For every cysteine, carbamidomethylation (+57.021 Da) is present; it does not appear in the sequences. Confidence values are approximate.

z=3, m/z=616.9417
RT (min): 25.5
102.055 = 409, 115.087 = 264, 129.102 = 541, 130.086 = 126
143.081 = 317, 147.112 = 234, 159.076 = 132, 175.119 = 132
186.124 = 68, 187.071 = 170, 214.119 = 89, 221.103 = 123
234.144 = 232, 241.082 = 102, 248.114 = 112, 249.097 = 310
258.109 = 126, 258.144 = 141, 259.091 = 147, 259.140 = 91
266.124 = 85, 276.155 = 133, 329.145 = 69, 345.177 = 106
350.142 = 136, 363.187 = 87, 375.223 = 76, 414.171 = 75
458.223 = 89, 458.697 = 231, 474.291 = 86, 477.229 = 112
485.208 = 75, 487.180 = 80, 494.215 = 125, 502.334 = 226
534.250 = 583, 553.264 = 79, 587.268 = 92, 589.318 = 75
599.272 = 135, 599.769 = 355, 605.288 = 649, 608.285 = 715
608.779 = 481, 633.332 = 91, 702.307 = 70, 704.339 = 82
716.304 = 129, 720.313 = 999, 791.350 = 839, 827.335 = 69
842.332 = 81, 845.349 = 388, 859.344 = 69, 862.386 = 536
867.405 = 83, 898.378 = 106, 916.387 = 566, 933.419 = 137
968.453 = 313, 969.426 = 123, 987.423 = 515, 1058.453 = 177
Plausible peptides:
#1 AKEEEEEAAAADAGNESK (confidence 99%)
Modifications: none | Share of listed intensity explained: 71% | Bonds covered: 14 of 17 | Measured neutral mass: 1847.803 Da | Residues whose order the peaks leave open: A1-E4
Fragment annotation: 102.055 = imm. E; 115.087 = internal AA-CO; 129.102 = y1-H2O; 130.086 = y1-NH3; 143.081 = internal AA; 147.112 = y1; 159.076 = internal AD-CO; 187.071 = internal AD; 214.119 = internal AAA; 221.103 = b4-NH3++; 234.144 = y2; 241.082 = internal EE-H2O; 258.109 = internal AAD; 258.144 = internal KE; 259.091 = internal EE; 329.145 = internal AAAD; 345.177 = y3-H2O; 350.142 = b6-NH3++; 363.187 = y3; 414.171 = b7-H2O++; 458.223 = b4; 458.697 = b8++; 477.229 = y4; 485.208 = b9-H2O++; 494.215 = b9++; 534.250 = y5; 587.268 = b5; 605.288 = y6; 702.307 = y7-H2O; 716.304 = b6; 720.313 = y7; 791.350 = y8; 827.335 = b7-H2O; 845.349 = b7; 862.386 = y9; 898.378 = b8-H2O; 916.387 = b8; 933.419 = y10; 987.423 = b9; 1058.453 = b10

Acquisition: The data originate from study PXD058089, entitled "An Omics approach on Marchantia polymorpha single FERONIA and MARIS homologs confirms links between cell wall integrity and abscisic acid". Sampled organism(s): Marchantia polymorpha. Experimental condition: run type: fraction series; material: thallus with rhizoids; pooled conditions: Tak-1, Tak-2, Mpfer-1, Mpmri-1; extract: strong cation exchange fractionation; fraction: SCX fraction 5. Cleaved with trypsin. Fragmentation by HCD; spectra measured on Q Exactive Plus.